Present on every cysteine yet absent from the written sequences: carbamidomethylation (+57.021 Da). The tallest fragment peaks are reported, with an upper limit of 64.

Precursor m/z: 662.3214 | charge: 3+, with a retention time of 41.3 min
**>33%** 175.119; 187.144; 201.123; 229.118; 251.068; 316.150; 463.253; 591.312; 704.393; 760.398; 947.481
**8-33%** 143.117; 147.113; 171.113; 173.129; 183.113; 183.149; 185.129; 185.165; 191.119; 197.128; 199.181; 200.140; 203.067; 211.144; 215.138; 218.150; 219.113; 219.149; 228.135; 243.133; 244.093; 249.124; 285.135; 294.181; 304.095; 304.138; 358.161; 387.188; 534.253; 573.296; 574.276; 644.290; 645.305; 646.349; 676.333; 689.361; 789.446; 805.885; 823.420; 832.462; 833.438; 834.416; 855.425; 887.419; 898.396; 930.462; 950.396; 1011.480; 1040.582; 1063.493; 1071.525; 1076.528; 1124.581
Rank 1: SDIAFVEFENELQSGTAK
Estimated confidence: very high
Molecular formula: C87H133N21O32
Theoretical neutral mass: 1983.9426 Da
Matched intensity: 34%
From protein: RRM domain-containing protein (pdam_00007958, A0A3M6UEZ3)
Residues: 196-213
Precursor neutral mass: 1983.942 Da
Marked peaks:
ion	m/z
y1+	147.113
y2-H2O+	200.140
y2-NH3+	201.123
b2+	203.067
y2+	218.150
b3+	316.150
b4+	387.188
y5+	463.253
b5+	534.253
y6-H2O+	573.296
y6-NH3+	574.276
y6+	591.312
y7+	704.393
y8+	833.438
y9-NH3+	930.462
y9+	947.481
y10+	1076.528

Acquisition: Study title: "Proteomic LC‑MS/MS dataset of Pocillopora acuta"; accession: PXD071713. The sample comes from Pocillopora acuta. Recorded for this sample: material: whole larvae (pool of 10); time: planula larva. Proteolysis: trypsin. For these measurements the instrument was Q Exactive HF and fragmentation was done by HCD.